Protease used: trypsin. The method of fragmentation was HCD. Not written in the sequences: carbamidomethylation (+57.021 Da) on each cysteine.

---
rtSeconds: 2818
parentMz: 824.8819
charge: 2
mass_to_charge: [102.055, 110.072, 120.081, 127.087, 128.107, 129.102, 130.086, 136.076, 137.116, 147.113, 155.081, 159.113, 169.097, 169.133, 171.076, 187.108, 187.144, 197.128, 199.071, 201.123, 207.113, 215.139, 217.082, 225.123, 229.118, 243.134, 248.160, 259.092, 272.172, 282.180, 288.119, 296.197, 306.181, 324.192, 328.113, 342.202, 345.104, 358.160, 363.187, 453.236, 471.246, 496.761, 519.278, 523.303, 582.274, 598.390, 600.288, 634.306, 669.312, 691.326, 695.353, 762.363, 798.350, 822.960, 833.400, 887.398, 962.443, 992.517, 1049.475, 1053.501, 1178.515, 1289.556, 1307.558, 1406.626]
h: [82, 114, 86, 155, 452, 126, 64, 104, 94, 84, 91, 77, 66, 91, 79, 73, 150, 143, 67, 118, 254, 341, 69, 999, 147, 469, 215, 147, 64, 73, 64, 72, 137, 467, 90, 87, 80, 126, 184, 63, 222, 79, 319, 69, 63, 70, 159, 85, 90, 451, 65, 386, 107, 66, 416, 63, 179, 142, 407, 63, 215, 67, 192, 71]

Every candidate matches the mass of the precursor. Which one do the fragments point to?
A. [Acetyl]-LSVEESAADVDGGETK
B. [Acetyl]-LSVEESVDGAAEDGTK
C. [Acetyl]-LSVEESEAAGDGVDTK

C, which is [Acetyl]-LSVEESEAAGDGVDTK. Ion types: b and y; matched: 11 for A, 12 for B and 18 for C.

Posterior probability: 99%
Peak assignments: 225.123 (b2-H2O); 243.134 (b2); 324.192 (b3-H2O); 128.107 (a1); 691.326 (y7); 833.400 (y9); 1049.475 (y11); 762.363 (y8); 215.139 (a2); 519.278 (y5); 471.246 (b4); 1178.515 (y12); 248.160 (y2); 1307.558 (y13); 363.187 (y3); 962.443 (y10); 600.288 (b5); 259.092 (int. EE); 229.118 (int. VE); 358.160 (int. VEE); 129.102 (y1-H2O); 201.123 (int. VE-CO); 798.350 (b7-H2O); 669.312 (b6-H2O); 342.202 (b3); 634.306 (y6); 147.113 (y1); 102.055 (imm(E)); 159.113 (int. SV-CO); 187.108 (int. SV); 1406.626 (y14); 217.082 (int. ES); 199.071 (int. ES-H2O); 1289.556 (y13-H2O); 169.097 (int. SV-H2O); 288.119 (int. SEA); 130.086 (y1-NH3); 453.236 (b4-H2O); 887.398 (b8); 582.274 (b5-H2O)